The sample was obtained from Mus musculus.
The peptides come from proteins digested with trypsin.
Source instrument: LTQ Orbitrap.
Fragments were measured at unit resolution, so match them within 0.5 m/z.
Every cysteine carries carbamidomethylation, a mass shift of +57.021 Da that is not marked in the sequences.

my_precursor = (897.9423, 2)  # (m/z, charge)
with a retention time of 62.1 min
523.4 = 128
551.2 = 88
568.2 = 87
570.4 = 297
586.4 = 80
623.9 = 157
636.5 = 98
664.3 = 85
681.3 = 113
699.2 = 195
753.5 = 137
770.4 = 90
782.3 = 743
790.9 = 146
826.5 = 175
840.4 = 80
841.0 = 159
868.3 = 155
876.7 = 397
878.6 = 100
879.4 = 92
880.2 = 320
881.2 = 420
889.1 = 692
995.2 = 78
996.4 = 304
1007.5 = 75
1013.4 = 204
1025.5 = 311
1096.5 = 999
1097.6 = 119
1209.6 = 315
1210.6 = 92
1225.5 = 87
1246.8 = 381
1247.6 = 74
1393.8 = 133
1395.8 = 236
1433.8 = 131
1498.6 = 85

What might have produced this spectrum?
TLGQWIAENPDCLGSK[Label:13C(6)]
P(correct): 0.99

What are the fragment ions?
- 1096.5: y10
- 782.3: y7
- 889.1: prec-H2O(2+)
- 1209.6: y11
- 1025.5: y9
- 996.4: b9-NH3
- 570.4: y5
- 1395.8: y12
- 1013.4: b9
- 699.2: b6
- 790.9: y14(2+)
- 753.5: b7-NH3
- 1097.6: y10 isotope
- 681.3: b6-H2O
- 1210.6: y11 isotope
- 770.4: b7
- 1225.5: b11
- 568.2: b5-H2O
- 1498.6: b13
- 586.4: b5
- 995.2: b9-H2O
- 1007.5: y9-H2O

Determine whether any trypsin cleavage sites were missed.
There are none.